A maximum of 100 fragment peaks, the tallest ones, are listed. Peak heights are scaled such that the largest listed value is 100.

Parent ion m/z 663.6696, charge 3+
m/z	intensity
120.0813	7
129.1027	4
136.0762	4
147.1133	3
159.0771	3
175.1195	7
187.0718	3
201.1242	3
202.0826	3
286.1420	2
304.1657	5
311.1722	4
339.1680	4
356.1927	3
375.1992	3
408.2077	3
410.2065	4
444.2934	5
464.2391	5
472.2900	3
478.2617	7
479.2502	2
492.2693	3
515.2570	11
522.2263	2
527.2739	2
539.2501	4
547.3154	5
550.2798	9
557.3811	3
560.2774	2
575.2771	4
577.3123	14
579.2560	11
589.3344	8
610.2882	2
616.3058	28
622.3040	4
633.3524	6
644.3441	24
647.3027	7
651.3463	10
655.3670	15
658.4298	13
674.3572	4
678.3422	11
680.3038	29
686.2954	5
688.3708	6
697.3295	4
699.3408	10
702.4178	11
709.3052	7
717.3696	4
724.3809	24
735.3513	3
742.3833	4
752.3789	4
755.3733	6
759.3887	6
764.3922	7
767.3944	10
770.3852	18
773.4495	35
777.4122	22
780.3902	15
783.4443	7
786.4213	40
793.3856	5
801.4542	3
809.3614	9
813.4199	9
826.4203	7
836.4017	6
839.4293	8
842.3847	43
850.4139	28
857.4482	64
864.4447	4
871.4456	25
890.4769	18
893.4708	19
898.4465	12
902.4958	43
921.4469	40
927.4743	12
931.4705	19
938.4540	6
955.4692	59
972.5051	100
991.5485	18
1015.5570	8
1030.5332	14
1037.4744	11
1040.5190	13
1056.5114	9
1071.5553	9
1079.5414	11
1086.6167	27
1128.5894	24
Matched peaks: 175.1195 -> y1 +R | 304.1657 -> y2 +E | 375.1992 -> y3 +A | 579.2560 -> y5 +GM(ox) | 680.3038 -> y6 +T | 793.3856 -> y7 +I | 850.4139 -> y8 +G | 921.4469 -> y9 +A | 842.3847 -> b8 | 955.4692 -> b9 +I | 515.2570 -> y5-CH4SO | 616.3058 -> y6-CH4SO | 857.4482 -> y9-CH4SO | 577.3123 -> b6-CH4SO | 129.1027 -> a2 | 927.4743 -> a9
Rank 1: GVM(ox)ISHSNIIAGITGM(ox)AER (99%)
Modified residues: oxidation on M3 and oxidation on M16; Share of listed intensity explained: 29%; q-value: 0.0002; Residues the ladder does not order: G1-N8, G15-M16

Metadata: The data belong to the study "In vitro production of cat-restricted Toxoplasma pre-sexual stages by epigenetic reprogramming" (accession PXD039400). Organisms in this study: Homo sapiens and Toxoplasma gondii RH. Conditions of this sample: strain: RH AP2XII-1 mAID / AP2XI-2 mAID; material: infected human foreskin fibroblast cells; genotype: AP2XII-1 and AP2XI-2 conditional double knockdown (auxin-inducible degron); treatment: indole-3-acetic acid (AP2 depletion); time: 48 h; medium: DMEM with 10% fetal bovine serum. The protease here was trypsin. Run on Q Exactive HF.